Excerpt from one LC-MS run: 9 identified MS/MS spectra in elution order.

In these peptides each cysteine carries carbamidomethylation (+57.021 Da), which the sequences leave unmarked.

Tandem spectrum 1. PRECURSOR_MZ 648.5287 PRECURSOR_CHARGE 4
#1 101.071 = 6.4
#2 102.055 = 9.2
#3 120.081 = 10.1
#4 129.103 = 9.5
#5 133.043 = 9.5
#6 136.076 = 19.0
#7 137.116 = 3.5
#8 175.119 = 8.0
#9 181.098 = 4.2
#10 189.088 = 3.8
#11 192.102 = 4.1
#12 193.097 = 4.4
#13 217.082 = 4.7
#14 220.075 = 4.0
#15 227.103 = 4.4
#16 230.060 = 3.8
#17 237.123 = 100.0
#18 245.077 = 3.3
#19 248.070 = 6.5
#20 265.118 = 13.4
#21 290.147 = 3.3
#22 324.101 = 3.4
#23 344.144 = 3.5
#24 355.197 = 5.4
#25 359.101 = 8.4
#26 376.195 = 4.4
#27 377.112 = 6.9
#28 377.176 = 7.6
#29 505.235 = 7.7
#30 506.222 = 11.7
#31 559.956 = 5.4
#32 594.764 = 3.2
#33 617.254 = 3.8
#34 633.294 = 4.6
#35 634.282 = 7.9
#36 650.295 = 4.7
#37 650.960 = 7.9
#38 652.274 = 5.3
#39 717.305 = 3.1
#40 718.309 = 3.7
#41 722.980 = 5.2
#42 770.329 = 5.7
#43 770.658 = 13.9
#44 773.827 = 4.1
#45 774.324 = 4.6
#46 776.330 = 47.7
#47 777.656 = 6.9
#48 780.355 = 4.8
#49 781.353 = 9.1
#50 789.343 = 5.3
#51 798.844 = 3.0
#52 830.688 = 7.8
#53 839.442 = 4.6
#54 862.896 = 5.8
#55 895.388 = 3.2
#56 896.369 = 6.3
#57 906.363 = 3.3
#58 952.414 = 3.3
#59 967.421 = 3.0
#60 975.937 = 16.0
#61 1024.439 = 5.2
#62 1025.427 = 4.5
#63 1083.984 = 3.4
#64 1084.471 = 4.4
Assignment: TYCSEPEKVDKDNEDFQESN(+0.98)R
Confidence: 85%
Not ruled out: TYCSEPEKVDKDN(+0.98)EDFQESNR, probability 5%; TYCSEPEKVDKDNEDFQ(+0.98)ESNR, probability 5%
Too few site-determining ions to place the modification firmly.
Theoretical neutral mass: 2590.0766 Da
Precursor neutral mass: 2590.086 Da
Peak annotations for the leading candidate: {"y1 +R": 175.119, "y2 +N(+0.98)": 290.147, "y3 +S": 377.176, "y4 +E": 506.222, "y5 +Q": 634.282, "y6 +F": 781.353, "y7 +D": 896.369, "y8 +E": 1025.427, "y13 2+": 798.844, "y14 2+ +K": 862.896, "y16 2+ +PE": 975.937, "y16 3+": 650.960, "y18 2+ +SE": 1083.984, "y18 3+": 722.980, "y19 3+ +C": 776.330, "y20 3+ +Y": 830.688, "b2 +TY": 265.118, "y5-NH3": 617.254, "y16-NH3 2+": 967.421, "b12-NH3 2+": 718.309, "a2": 237.123, "internal SE-CO": 189.088, "internal SE": 217.082, "internal CS-CO": 220.075, "internal EP": 227.103, "internal CS-H2O": 230.060, "internal ED": 245.077, "internal CS": 248.070, "internal YC": 324.101, "internal PEK": 355.197, "internal CSE-H2O": 359.101, "internal CSE": 377.112, "imm(Q)": 101.071, "imm(E)": 102.055, "imm(F)": 120.081, "imm(C(cam))": 133.043, "imm(Y)": 136.076}

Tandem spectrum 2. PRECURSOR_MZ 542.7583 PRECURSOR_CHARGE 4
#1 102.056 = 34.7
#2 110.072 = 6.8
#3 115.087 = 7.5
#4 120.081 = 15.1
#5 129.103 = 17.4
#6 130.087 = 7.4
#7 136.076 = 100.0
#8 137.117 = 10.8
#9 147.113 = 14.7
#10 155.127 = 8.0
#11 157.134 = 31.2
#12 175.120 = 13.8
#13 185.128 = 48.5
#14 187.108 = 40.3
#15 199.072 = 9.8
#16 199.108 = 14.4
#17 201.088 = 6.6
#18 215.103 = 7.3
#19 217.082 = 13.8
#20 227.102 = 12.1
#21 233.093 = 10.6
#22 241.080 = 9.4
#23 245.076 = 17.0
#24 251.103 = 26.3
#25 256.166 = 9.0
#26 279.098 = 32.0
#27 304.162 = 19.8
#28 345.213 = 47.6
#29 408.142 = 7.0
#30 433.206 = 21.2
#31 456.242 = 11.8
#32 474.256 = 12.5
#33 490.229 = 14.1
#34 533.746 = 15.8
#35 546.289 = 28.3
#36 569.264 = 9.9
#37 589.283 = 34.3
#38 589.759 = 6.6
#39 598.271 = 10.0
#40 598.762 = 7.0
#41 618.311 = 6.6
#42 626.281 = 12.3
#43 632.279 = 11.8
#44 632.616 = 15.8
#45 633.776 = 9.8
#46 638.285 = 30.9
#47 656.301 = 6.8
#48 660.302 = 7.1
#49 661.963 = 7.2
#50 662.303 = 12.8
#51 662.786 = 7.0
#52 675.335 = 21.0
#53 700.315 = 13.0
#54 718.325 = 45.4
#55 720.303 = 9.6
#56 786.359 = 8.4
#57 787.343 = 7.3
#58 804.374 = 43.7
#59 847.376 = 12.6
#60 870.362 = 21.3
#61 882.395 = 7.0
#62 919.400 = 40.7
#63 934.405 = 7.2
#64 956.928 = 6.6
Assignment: IAAPELHKGDSDSEEDEPTK
Confidence: 99%
Theoretical neutral mass: 2166.9917 Da
Precursor neutral mass: 2167.004 Da
Peak annotations: {"y1 +K": 147.113, "y3 +PT": 345.213, "y4 +E": 474.256, "y5 +D": 589.283, "y6 +E": 718.325, "y7 +E": 847.376, "y8 +S": 934.405, "y17 2+": 956.928, "y17 3+": 638.285, "y18 3+ +A": 661.963, "b2 +IA": 185.128, "b3 +A": 256.166, "y1-H2O": 129.103, "y1-NH3": 130.087, "y4-H2O": 456.242, "y6-H2O": 700.315, "a2": 157.134, "imm(E)": 102.056, "imm(H)": 110.072, "y18 3+ isotope": 662.303}

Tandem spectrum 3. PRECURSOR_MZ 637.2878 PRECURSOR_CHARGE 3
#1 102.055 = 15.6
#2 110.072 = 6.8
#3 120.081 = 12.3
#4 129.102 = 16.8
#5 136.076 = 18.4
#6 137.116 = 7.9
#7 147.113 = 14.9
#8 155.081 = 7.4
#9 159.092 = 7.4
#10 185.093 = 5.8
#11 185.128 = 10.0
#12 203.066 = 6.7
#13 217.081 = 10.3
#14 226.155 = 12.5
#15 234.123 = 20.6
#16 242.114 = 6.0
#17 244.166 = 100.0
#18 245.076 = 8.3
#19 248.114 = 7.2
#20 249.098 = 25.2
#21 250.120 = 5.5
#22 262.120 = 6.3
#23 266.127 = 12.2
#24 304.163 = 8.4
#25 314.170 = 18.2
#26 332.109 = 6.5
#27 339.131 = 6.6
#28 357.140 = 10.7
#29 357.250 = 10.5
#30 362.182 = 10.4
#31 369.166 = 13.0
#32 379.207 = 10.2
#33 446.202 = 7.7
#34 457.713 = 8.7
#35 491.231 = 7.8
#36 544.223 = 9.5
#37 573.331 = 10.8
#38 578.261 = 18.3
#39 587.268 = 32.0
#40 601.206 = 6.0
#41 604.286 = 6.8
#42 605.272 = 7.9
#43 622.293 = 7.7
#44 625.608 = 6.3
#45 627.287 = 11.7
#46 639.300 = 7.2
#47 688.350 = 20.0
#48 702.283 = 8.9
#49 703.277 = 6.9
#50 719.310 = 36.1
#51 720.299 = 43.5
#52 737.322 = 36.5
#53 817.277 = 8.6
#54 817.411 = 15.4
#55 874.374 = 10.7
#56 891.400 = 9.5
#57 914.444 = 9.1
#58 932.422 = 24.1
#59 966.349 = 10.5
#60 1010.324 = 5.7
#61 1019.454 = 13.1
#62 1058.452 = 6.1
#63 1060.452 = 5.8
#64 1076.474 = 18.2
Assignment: QHLENDPGSN(+0.98)EDTDIPK
Confidence: 99%
Theoretical neutral mass: 1908.8337 Da
Precursor neutral mass: 1908.842 Da
Peak annotations: {"y1 +K": 147.113, "y2 +P": 244.166, "y3 +I": 357.250, "y5 +TD": 573.331, "y6 +D": 688.350, "y8 +N(+0.98)E": 932.422, "y9 +S": 1019.454, "y10 +G": 1076.474, "y11 2+ +P": 587.268, "b2 +QH": 266.127, "b3 +L": 379.207, "b5 +EN": 622.293, "b6 +D": 737.322, "b6 2+": 369.166, "b8 +PG": 891.400, "b8 2+": 446.202, "y1-H2O": 129.102, "y2-H2O": 226.155, "y8-H2O 2+": 457.713, "y11-H2O 2+": 578.261, "b2-H2O": 248.114, "b2-NH3": 249.098, "b3-NH3": 362.182, "b4-NH3": 491.231, "b5-H2O": 604.286, "b5-NH3": 605.272, "b6-H2O": 719.310, "b6-NH3": 720.299, "b8-NH3": 874.374, "internal PG": 155.081, "internal SN(+0.98)": 203.066, "internal DT": 217.081, "internal PGS": 242.114, "internal N(+0.98)E": 245.076, "internal SN(+0.98)E": 332.109, "internal DPGS": 357.140, "imm(E)": 102.055, "imm(H)": 110.072}

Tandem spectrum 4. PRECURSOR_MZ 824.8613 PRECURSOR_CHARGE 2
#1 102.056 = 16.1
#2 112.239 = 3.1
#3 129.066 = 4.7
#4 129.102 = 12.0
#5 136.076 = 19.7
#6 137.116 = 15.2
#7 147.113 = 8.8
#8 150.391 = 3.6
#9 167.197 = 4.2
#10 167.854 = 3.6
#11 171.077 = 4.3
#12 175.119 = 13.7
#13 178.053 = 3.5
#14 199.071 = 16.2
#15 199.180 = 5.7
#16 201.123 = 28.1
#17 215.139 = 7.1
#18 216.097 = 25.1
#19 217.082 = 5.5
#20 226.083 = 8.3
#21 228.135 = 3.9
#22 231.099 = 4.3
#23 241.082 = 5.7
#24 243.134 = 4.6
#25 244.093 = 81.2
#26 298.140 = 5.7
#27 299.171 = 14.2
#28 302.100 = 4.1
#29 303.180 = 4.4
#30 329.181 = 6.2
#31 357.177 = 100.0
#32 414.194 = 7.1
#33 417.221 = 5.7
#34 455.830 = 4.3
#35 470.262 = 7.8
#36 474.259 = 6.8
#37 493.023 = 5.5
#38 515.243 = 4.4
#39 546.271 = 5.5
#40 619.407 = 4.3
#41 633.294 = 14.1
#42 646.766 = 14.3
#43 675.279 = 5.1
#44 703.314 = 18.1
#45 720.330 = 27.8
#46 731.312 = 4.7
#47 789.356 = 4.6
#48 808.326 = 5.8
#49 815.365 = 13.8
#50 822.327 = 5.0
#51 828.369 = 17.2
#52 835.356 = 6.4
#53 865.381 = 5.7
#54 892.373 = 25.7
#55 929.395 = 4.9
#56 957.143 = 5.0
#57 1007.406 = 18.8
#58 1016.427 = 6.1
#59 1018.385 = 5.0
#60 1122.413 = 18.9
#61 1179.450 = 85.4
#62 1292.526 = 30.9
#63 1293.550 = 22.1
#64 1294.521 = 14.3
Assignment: NELLGDDGN(+0.98)SSENQR
Confidence: 99%
Theoretical neutral mass: 1647.6972 Da
Precursor neutral mass: 1647.708 Da
Peak annotations: {"y1 +R": 175.119, "y2 +Q": 303.180, "y3 +N": 417.221, "y4 +E": 546.271, "y5 +S": 633.294, "y6 +S": 720.330, "y7 +N(+0.98)": 835.356, "y8 +G": 892.373, "y9 +D": 1007.406, "y11 +GD": 1179.450, "y12 +L": 1292.526, "y12 2+": 646.766, "y13 2+ +L": 703.314, "b2 +NE": 244.093, "b3 +L": 357.177, "b4 +L": 470.262, "b9": 929.395, "b10 +S": 1016.427, "b2-H2O": 226.083, "a2": 216.097, "a3": 329.181, "internal SE-H2O": 199.071, "internal EL-CO": 215.139, "internal SE": 217.082, "internal EL": 243.134, "imm(E)": 102.056}

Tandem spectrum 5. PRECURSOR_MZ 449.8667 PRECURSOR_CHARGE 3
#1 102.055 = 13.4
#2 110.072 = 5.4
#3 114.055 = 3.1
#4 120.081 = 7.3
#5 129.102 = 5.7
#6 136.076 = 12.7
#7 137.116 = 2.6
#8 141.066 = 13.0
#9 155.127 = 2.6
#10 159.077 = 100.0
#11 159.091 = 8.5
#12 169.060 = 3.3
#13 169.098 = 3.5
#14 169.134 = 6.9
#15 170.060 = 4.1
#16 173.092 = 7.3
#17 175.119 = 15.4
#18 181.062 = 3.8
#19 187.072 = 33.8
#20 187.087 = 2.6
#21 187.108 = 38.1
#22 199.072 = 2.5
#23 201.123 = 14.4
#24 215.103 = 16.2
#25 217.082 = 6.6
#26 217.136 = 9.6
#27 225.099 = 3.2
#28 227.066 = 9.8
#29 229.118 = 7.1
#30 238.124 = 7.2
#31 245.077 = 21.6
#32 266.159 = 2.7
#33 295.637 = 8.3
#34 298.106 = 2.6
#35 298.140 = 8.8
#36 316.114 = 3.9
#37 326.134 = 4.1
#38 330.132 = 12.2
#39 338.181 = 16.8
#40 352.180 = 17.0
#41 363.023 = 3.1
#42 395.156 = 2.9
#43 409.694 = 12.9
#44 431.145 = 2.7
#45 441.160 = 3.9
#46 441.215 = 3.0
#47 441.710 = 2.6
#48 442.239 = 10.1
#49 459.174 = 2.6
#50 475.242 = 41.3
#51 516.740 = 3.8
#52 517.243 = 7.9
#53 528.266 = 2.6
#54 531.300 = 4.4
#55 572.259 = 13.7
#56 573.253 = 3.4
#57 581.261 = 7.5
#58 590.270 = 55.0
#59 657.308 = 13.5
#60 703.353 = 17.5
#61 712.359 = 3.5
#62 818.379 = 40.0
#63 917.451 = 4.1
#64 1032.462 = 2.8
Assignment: DAEDVDLN(+0.98)HYR
Confidence: 99%
Theoretical neutral mass: 1346.5739 Da
Precursor neutral mass: 1346.578 Da
Peak annotations: {"y1 +R": 175.119, "y2 +Y": 338.181, "y3 +H": 475.242, "y3 2+": 238.124, "y4 +N(+0.98)": 590.270, "y4 2+": 295.637, "y5 +L": 703.353, "y5 2+": 352.180, "y6 +D": 818.379, "y6 2+": 409.694, "y7 +V": 917.451, "y8 2+ +D": 516.740, "y9 2+ +E": 581.261, "b2 +DA": 187.072, "b3 +E": 316.114, "b4 +D": 431.145, "y9-H2O 2+": 572.259, "b2-H2O": 169.060, "b3-H2O": 298.106, "a2": 159.077, "internal DV-CO": 187.108, "internal DL-CO": 201.123, "internal DV": 215.103, "internal ED-CO": 217.082, "internal ED-H2O": 227.066, "internal DL": 229.118, "internal ED": 245.077, "internal DVD": 330.132, "internal EDVD": 459.174, "imm(E)": 102.055, "imm(H)": 110.072, "imm(Y)": 136.076}

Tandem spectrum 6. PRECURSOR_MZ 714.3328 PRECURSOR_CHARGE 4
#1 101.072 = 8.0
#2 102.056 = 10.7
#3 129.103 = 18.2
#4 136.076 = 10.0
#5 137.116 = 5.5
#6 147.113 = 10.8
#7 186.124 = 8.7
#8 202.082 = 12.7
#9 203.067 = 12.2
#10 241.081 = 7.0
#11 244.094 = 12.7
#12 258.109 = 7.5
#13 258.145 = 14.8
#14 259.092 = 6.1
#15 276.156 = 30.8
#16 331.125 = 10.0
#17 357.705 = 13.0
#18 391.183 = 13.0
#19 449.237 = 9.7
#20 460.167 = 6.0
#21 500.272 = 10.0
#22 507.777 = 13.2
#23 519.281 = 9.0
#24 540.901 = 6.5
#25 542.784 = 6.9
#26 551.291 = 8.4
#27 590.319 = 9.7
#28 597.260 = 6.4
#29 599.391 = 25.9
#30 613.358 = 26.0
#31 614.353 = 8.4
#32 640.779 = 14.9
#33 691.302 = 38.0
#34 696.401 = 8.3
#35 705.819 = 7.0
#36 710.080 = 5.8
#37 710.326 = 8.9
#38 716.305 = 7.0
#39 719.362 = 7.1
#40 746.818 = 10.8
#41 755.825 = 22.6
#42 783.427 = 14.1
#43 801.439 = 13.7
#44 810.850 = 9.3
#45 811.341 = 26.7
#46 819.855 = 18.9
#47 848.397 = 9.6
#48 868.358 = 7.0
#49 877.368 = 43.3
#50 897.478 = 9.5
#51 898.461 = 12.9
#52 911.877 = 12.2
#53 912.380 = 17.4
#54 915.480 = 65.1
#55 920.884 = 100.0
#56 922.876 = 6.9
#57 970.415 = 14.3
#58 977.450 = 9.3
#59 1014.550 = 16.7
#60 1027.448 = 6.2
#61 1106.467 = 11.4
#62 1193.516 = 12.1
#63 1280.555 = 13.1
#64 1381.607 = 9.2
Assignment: KLEELTSNVSDQETSSEEEEAKDEK
Confidence: 99%
Theoretical neutral mass: 2853.2887 Da
Precursor neutral mass: 2853.302 Da
Peak annotations: {"y1 +K": 147.113, "y2 +E": 276.156, "y3 +D": 391.183, "y4 +K": 519.281, "y5 +A": 590.319, "y6 +E": 719.362, "y7 +E": 848.397, "y8 +E": 977.450, "y10 +SE": 1193.516, "y10 2+": 597.260, "y11 +S": 1280.555, "y11 2+": 640.779, "y12 +T": 1381.607, "y12 2+": 691.302, "y13 2+ +E": 755.825, "y14 2+ +Q": 819.855, "y15 2+ +D": 877.368, "y16 2+ +S": 920.884, "y17 2+ +V": 970.415, "y18 2+ +N": 1027.448, "b4": 500.272, "b5 +L": 613.358, "b6 2+ +T": 357.705, "b7 +S": 801.439, "b8 +N": 915.480, "b9 +V": 1014.550, "b9 2+": 507.777, "b10 2+ +S": 551.291, "y1-H2O": 129.103, "y2-H2O": 258.145, "y13-H2O 2+": 746.818, "y14-H2O 2+": 810.850, "y14-NH3 2+": 811.341, "y15-H2O 2+": 868.358, "y16-H2O 2+": 911.877, "y16-NH3 2+": 912.380, "b6-H2O": 696.401, "b7-H2O": 783.427, "b8-H2O": 897.478, "b8-NH3": 898.461, "b8-H2O 2+": 449.237, "b10-NH3 2+": 542.784, "parent-NH3 4+": 710.080, "internal SN": 202.082, "internal SD": 203.067, "internal EE-H2O": 241.081, "internal DQ": 244.094, "internal QE": 258.109, "internal EE": 259.092, "internal SDQ": 331.125, "internal SDQE": 460.167, "imm(Q)": 101.072, "imm(E)": 102.056, "parent-NH3 4+ isotope": 710.326}

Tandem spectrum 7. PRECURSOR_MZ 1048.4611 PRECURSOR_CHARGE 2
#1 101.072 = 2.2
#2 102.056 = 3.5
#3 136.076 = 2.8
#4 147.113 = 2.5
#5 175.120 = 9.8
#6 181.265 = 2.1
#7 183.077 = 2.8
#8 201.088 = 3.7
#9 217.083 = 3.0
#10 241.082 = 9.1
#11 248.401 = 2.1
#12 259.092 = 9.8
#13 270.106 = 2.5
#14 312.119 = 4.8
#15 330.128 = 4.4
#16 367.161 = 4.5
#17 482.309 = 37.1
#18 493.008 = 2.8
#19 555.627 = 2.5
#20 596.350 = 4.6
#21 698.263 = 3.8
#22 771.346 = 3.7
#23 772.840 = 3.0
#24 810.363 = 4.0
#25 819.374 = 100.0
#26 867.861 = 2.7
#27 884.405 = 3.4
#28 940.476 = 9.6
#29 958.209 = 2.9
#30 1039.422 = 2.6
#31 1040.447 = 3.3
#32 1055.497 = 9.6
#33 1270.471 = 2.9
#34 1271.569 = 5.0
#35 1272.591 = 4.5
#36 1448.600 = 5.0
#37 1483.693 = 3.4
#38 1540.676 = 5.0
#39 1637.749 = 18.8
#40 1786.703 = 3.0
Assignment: EAEEPGPDSEN(+0.98)SQENPPLR
Confidence: 95%
Theoretical neutral mass: 2094.8978 Da
Precursor neutral mass: 2094.908 Da
Peak annotations: {"y1 +R": 175.120, "y4 +PPL": 482.309, "y5 +N": 596.350, "y8 +SQE": 940.476, "y9 +N(+0.98)": 1055.497, "y11 +SE": 1271.569, "y13 +PD": 1483.693, "y14 +G": 1540.676, "y15 +P": 1637.749, "y15 2+": 819.374, "b2 +EA": 201.088, "b3 +E": 330.128, "y15-H2O 2+": 810.363, "b2-H2O": 183.077, "b3-H2O": 312.119, "a1": 102.056, "internal SE": 217.083, "internal EE-H2O": 241.082, "internal EE": 259.092, "internal GPD": 270.106, "internal PGPD": 367.161, "imm(Q)": 101.072}

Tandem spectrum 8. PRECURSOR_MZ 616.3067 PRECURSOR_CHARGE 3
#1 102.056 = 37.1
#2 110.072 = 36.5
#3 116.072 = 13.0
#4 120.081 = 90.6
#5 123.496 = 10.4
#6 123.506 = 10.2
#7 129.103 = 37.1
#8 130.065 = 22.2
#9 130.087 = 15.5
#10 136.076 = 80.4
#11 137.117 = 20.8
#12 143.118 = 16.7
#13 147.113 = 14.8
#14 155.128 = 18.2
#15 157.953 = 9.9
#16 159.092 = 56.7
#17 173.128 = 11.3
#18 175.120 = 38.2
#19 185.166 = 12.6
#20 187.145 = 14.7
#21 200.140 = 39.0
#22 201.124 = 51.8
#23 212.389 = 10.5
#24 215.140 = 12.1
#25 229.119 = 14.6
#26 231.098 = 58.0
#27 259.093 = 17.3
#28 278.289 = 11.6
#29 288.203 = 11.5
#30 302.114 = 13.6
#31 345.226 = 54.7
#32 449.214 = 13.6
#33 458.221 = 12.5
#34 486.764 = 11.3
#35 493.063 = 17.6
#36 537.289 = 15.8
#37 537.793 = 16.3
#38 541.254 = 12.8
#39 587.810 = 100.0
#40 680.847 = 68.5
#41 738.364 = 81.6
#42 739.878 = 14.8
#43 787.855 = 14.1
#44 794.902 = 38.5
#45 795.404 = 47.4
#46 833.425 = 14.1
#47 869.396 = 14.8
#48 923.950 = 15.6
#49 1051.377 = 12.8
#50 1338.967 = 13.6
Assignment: EELDWTTNELRN(+0.98)GLR
Confidence: 90%
Not ruled out: EELDWTTN(+0.98)ELRNGLR, probability 5%
Too few site-determining ions to place the modification firmly.
Theoretical neutral mass: 1845.8857 Da
Precursor neutral mass: 1845.898 Da
Peak annotations for the leading candidate: {"y1 +R": 175.120, "y2 +L": 288.203, "y3 +G": 345.226, "y8 2+": 486.764, "y9 2+ +T": 537.289, "y10 2+ +T": 587.810, "y11 2+ +W": 680.847, "y12 2+ +D": 738.364, "y13 2+ +L": 794.902, "b2 +EE": 259.093, "a1": 102.056, "a2": 231.098, "parent 2+": 923.950, "internal LD-CO": 201.124, "internal LD": 229.119, "internal DW": 302.114, "internal TNEL": 458.221, "imm(W)": 159.092, "y9 2+ isotope": 537.793, "y13 2+ isotope": 795.404}

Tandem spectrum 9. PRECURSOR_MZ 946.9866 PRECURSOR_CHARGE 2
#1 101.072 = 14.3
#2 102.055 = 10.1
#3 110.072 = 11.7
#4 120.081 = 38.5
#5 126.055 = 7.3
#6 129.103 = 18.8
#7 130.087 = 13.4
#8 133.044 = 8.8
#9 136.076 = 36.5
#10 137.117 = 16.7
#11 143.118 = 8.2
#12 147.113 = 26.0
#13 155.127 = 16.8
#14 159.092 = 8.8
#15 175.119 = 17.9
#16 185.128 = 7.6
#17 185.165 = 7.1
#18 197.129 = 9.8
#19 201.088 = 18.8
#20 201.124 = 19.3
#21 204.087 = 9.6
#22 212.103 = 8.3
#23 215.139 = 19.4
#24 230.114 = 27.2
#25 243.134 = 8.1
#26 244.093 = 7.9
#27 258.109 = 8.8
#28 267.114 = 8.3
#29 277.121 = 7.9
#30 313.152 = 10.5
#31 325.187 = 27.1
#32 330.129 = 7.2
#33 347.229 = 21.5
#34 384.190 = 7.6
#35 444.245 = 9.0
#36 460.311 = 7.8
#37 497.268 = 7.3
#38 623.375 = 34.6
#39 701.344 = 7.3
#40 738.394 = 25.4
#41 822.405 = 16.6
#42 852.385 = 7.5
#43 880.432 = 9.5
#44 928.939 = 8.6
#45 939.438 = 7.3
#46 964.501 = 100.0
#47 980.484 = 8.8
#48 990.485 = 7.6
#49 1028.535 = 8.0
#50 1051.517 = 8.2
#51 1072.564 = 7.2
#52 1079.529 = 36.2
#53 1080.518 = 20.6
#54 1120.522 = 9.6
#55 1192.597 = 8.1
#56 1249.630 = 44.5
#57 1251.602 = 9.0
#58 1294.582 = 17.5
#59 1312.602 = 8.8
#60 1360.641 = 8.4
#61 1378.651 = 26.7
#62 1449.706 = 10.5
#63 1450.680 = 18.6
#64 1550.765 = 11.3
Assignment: ITQTAEGLDPEN(+0.98)YLSIK
Confidence: 99%
Theoretical neutral mass: 1891.9415 Da
Precursor neutral mass: 1891.959 Da
Peak annotations: {"y1 +K": 147.113, "y3 +SI": 347.229, "y4 +L": 460.311, "y5 +Y": 623.375, "y6 +N(+0.98)": 738.394, "y8 +PE": 964.501, "y9 +D": 1079.529, "y10 +L": 1192.597, "y11 +G": 1249.630, "y12 +E": 1378.651, "y13 +A": 1449.706, "y14 +T": 1550.765, "b2 +IT": 215.139, "b4 +QT": 444.245, "b7 +AEG": 701.344, "y1-H2O": 129.103, "y1-NH3": 130.087, "y12-H2O": 1360.641, "b2-H2O": 197.129, "b3-H2O": 325.187, "b5-H2O": 497.268, "internal AE": 201.088, "internal LS": 201.124, "internal TQ-H2O": 212.103, "internal TQ": 230.114, "internal AEG": 258.109, "imm(Q)": 101.072, "imm(E)": 102.055, "imm(Y)": 136.076}

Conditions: Taxonomy: Homo sapiens. Cleaved with trypsin. The fragments were produced by HCD.